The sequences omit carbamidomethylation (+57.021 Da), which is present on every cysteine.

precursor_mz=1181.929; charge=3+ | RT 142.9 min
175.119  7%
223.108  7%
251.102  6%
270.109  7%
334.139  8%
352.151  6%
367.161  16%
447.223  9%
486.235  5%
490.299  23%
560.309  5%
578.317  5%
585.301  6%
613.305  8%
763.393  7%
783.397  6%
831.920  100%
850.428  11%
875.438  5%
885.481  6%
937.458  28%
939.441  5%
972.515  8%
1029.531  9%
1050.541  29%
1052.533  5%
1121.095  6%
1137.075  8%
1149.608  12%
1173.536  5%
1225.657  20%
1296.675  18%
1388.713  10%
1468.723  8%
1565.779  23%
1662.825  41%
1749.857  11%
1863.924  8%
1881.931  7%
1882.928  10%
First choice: SYTLLLGHSGPVYSATFSPPGDFVLSSSADTTIR (very high, 99%)
Share of listed intensity explained: 91%; Bonds covered: 20 of 33; Order not shown by the fragments: S1-Y2, L6-H8, P11-V12, S14-F17, G21-D22, S28-D30, T31-I33
Fragment matches: 175.119 is y1 | 490.299 is y4 | 763.393 is y7 | 850.428 is y8 | 937.458 is y9 | 1050.541 is y10 | 1149.608 is y11 | 1296.675 is y12 | 1468.723 is y14 | 1565.779 is y15 | 783.397 is y15²⁺ | 1662.825 is y16 | 831.920 is y16²⁺ | 1749.857 is y17 | 875.438 is y17²⁺ | 251.102 is b2 | 352.151 is b3 | 578.317 is b5 | 885.481 is b8 | 972.515 is b9 | 1029.531 is b10 | 1225.657 is b12 | 1388.713 is b13 | 1881.931 is b18 | 334.139 is b3-H2O | 447.223 is b4-H2O | 560.309 is b5-H2O | 1863.924 is b18-H2O | 223.108 is a2 | 270.109 is int(PGD) | 367.161 is int(PPGD) | 1882.928 is b18 13C

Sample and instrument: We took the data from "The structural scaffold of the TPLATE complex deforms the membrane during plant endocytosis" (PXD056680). The sample is from Arabidopsis thaliana. Digestion protease: trypsin.